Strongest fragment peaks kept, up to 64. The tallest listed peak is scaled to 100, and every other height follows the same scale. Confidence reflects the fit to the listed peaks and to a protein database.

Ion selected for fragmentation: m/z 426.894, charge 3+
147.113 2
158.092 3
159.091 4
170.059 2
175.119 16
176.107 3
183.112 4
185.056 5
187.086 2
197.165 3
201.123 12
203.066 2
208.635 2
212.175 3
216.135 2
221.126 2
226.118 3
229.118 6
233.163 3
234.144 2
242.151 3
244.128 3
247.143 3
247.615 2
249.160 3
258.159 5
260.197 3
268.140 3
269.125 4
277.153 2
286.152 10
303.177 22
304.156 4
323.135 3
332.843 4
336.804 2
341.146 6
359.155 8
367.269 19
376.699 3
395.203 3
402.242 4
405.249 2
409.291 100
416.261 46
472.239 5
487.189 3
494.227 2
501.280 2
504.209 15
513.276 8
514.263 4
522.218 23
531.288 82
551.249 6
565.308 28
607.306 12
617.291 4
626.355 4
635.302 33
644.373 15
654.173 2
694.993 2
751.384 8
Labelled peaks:
- 175.119: y1+
- 303.177: y2+
- 416.261: y3+
- 208.635: y3++
- 531.288: y4+
- 644.373: y5+
- 359.155: b3+
- 522.218: b4+
- 635.302: b5+
- 158.092: y1-NH3+
- 286.152: y2-NH3+
- 513.276: y4-H2O+
- 514.263: y4-NH3+
- 626.355: y5-H2O+
- 341.146: b3-H2O+
- 504.209: b4-H2O+
- 617.291: b5-H2O+
- 203.066: a2+
- 494.227: a4+
- 607.306: a5+
- 201.123: int(LD-CO)
- 216.135: int(DK-CO)
- 229.118: int(LD)
- 242.151: int(LQ)
- 244.128: int(DK)
- 249.160: int(YL-CO)
- 277.153: int(YL)
- 405.249: int(KYL)
Candidates:
1. DDKYLLDLQR (prob. 98%)
Modified residues: none
Formula: C56H91N15O19
Matched intensity: 58%
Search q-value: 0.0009
Measured neutral mass: 1277.660 Da
Residues the ladder does not order: D1-K3

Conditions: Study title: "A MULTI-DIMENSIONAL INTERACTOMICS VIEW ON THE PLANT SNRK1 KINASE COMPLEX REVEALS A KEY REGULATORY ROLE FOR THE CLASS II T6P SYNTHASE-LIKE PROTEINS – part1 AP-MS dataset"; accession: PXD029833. Sample: Arabidopsis thaliana. The proteins had been digested by trypsin.